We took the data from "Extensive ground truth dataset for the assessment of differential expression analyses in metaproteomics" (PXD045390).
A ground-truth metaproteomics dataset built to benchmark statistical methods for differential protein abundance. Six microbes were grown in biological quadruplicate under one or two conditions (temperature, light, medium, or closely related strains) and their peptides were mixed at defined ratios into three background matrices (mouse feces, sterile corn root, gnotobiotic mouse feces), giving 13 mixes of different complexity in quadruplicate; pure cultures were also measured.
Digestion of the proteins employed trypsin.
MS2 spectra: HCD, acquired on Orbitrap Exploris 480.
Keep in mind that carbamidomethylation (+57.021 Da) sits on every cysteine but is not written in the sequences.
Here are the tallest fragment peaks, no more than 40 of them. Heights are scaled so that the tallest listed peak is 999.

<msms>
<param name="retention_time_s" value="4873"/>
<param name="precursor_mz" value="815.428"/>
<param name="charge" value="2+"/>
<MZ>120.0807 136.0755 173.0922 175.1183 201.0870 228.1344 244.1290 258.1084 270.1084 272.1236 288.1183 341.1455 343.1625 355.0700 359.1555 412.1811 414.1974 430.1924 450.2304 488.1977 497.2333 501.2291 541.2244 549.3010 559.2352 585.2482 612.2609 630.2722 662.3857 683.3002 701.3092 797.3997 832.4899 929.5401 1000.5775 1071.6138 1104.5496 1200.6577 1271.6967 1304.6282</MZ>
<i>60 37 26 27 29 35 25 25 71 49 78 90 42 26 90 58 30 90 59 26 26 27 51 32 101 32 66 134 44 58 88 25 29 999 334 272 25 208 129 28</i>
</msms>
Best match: ADTAAEAAPGLLVTSSR - 99%
Backbone bonds with an ion: 11 of 16; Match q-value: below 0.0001; Observed mass: 1628.841 Da; Order taken from the database: A1-T3, G10-L11, T14-S16
Assignments: [(173.0922, "internal TA"), (175.1183, "y_1"), (201.0870, "internal AE"), (244.1290, "internal TAA"), (270.1084, "b_3-H2O"), (272.1236, "internal AAE"), (288.1183, "b_3"), (341.1455, "b_4-H2O"), (343.1625, "internal AAEA"), (359.1555, "b_4"), (412.1811, "b_5-H2O"), (430.1924, "b_5"), (450.2304, "y_4"), (541.2244, "b_6-H2O"), (549.3010, "y_5"), (559.2352, "b_6"), (612.2609, "b_7-H2O"), (630.2722, "b_7"), (662.3857, "y_6"), (683.3002, "b_8-H2O"), (701.3092, "b_8"), (832.4899, "y_8"), (929.5401, "y_9"), (1000.5775, "y_10"), (1071.6138, "y_11"), (1200.6577, "y_12"), (1271.6967, "y_13")]